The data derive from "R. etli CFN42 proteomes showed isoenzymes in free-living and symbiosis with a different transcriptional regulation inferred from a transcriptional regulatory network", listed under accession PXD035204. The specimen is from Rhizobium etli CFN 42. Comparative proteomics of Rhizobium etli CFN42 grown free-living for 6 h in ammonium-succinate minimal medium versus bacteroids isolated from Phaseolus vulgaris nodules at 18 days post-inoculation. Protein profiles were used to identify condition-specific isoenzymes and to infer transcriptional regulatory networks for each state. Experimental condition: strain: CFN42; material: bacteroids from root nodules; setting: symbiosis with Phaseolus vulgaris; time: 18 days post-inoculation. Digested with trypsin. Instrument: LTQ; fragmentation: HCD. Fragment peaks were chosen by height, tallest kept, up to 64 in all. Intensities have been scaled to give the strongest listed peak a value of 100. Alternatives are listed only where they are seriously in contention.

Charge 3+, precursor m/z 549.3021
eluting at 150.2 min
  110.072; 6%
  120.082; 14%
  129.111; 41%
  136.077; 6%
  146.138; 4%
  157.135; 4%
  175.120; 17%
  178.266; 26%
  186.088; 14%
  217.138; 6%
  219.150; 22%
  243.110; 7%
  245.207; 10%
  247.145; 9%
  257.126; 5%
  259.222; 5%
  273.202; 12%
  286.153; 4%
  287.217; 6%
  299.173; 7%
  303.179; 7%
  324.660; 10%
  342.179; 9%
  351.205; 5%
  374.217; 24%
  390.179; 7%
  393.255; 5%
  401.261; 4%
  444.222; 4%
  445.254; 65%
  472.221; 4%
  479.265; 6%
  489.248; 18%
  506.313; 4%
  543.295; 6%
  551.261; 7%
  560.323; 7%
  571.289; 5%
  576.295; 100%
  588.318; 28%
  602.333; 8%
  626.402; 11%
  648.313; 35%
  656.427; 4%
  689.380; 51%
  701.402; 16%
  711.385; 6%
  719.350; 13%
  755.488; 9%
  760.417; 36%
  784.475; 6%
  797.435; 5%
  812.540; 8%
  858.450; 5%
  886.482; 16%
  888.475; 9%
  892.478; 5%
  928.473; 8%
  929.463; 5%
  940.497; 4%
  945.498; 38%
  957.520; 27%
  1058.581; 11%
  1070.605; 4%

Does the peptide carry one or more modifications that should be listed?
No, none to report.

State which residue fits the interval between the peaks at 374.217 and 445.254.
The observed gap, 71.037, agrees with the residue mass of alanine (A), 71.037.

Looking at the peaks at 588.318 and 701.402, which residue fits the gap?
gap=113.084; residue=leucine or isoleucine (L/I); residue mass=113.084

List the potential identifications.
1. VFGGQVIGQALMAAQR, 99%

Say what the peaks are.
imm(F) = 120.082, y1 = 175.120, internal GQ = 186.088, a2 = 219.150, internal GGQ = 243.110, b2 = 247.145, internal GQA = 257.126, internal IGQ = 299.173, y2 = 303.179, internal GGQV = 342.179, y3 = 374.217, internal FGGQ = 390.179, y4 = 445.254, b5-NH3 = 472.221, b5 = 489.248, precursor-H2O^3 = 543.295, a6 = 560.323, b6-NH3 = 571.289, y5 = 576.295, b6 = 588.318, y6 = 689.380, b7 = 701.402, y7 = 760.417, b9 = 886.482, y8 = 888.475, y9-NH3 = 928.473, b10-NH3 = 940.497, y9 = 945.498, b10 = 957.520, y10 = 1058.581, b11 = 1070.605

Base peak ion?
m/z 576.295, ion y5, the last 5 residues (MAAQR), charge 1+.